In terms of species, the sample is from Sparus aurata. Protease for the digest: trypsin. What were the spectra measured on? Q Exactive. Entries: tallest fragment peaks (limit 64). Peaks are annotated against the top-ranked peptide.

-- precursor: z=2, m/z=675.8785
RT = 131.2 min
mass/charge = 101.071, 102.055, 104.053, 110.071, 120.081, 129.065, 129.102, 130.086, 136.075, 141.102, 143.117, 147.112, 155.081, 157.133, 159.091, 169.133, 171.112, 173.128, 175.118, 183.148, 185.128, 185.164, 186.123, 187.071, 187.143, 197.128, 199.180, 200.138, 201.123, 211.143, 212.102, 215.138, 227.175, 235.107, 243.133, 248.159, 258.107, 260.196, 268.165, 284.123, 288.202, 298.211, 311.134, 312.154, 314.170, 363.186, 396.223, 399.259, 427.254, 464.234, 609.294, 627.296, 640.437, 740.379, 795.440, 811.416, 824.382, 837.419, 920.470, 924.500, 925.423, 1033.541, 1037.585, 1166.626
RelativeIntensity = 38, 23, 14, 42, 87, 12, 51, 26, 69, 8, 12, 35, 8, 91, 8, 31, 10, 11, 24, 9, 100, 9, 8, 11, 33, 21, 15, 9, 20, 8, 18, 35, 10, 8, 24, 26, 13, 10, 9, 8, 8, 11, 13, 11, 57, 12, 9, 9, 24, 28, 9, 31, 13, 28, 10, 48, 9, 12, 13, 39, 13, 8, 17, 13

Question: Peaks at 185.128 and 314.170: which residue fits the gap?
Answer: Between the peaks lies a gap of 129.042, matching glutamate (E), for which the residue mass is 129.043.

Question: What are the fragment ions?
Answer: b2 185.13 | a2 157.13 | imm Y 136.08 | b3 314.17 | y1-H2O 129.10 | y7 811.42 | y8 924.50 | internal-LE-CO 215.14 | y1 147.11 | y5 627.30 | y6 740.38 | y4 464.23 | y1-NH3 130.09 | y2 248.16 | internal-LE 243.13 | b4 427.25 | imm E 102.06 | y9 1037.59 | internal-IL-CO 199.18 | y10 1166.63 | y3 363.19 | internal-ILA 298.21 | internal-IL 227.18 | a4 399.26

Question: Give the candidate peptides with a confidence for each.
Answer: ALEILALYTDTK
Chance of being right: 0.99